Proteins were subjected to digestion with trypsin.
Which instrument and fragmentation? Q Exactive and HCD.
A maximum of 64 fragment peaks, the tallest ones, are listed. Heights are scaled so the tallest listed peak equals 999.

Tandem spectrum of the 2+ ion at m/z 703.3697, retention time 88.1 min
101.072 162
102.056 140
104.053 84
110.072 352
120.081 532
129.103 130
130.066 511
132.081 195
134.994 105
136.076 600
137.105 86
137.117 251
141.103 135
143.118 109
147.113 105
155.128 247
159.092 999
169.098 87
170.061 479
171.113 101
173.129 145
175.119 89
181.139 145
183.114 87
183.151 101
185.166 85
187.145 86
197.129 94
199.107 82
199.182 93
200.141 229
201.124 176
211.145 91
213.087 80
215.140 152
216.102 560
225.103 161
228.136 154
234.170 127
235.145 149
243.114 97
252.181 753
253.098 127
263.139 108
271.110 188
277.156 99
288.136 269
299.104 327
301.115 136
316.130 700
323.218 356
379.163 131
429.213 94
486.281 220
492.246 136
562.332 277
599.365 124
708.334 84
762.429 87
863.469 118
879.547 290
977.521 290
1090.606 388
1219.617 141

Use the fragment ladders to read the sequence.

The 2+ precursor ion, m/z 703.3697, has neutral mass 1404.725 Da.

The y ladder begins at 19.018 (water plus a proton) and is read from the C-terminus:
y1 155.128: +136.110 = K(+8.01)
y2 252.181: +97.053 = P
y3 323.218: +71.037 = A
y4 486.281: +163.063 = Y
y5 599.365: +113.084 = L/I
y6 762.429: +163.064 = Y
y7 863.469: +101.040 = T
y8 977.521: +114.052 = N
y9 1090.606: +113.085 = L/I
Difference between MH+ and the last y ion: 315.13 = a gap (could be E + W, in either order)

Beginning at a proton (1.007), read the b ions from the N-terminus:
b2 316.130: +315.123 = a gap (could be E + W, in either order)
b3 429.213: +113.083 = L/I

The steps fix <gap 315.123>LNTYLYAPK[+8.0142], where a mass stands for residues that they leave open. L stands for leucine or isoleucine, which have the same mass.

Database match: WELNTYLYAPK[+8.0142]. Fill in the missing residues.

- WE: calculated 315.122, observed 315.123
Whole peptide: calculated 1404.717 Da, measured 1404.725.

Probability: 0.99
Fragment annotation: E immonium 102.06, Y immonium 136.08, y1-H2O 137.12, y1 155.13, W immonium 159.09, y2-H2O 234.17, y2 252.18, a2 288.14, b2 316.13, y3 323.22, internal-NTY 379.16, b3 429.21, y4 486.28, internal-LNTY 492.25, y5 599.37, y6 762.43, y7 863.47, y8 977.52, y9 1090.61